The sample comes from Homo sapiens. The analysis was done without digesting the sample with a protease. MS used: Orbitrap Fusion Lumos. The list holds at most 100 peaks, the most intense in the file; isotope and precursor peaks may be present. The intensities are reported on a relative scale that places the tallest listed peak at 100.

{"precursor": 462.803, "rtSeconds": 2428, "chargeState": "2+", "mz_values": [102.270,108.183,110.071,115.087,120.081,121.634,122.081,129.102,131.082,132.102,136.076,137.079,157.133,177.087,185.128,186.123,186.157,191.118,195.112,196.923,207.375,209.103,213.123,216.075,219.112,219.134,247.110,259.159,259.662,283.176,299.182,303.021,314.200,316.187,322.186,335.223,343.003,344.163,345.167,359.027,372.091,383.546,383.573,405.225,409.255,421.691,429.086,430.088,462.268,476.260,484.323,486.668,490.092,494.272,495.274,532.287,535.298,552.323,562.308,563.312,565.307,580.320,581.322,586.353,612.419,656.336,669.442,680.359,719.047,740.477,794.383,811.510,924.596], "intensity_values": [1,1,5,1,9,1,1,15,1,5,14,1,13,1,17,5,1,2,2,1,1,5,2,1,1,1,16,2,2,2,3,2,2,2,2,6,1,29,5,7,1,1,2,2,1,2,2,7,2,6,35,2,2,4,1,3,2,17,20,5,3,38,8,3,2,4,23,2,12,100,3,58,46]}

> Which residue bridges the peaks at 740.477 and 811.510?
That is a gap of 71.033, so it matches alanine (A) (residue mass 71.037).

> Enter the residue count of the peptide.
A total of 9 residues.

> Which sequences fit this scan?
LAAGKPRVL
Probability correct: 0.99
Other candidates: -

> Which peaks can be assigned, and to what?
| m/z | ion |
|---|---|
| 132.102 | y1 |
| 484.323 | y4 |
| 612.419 | y5 |
| 669.442 | y6 |
| 335.223 | y6 2+ |
| 740.477 | y7 |
| 811.510 | y8 |
| 185.128 | b2 |
| 157.133 | a2 |
| 924.596 | parent |
| 186.123 | GK internal |
| 283.176 | GKP internal |

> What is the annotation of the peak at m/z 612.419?
m/z 612.419 represents y5, namely the last 5 residues (KPRVL), charge 1+.

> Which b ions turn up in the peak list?
b2.

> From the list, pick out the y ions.
y1, y4, y5, y6, y7 and y8.

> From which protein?
Fanconi anemia core complex-associated protein 100 (FAAP100, Q0VG06), residues 21 to 29.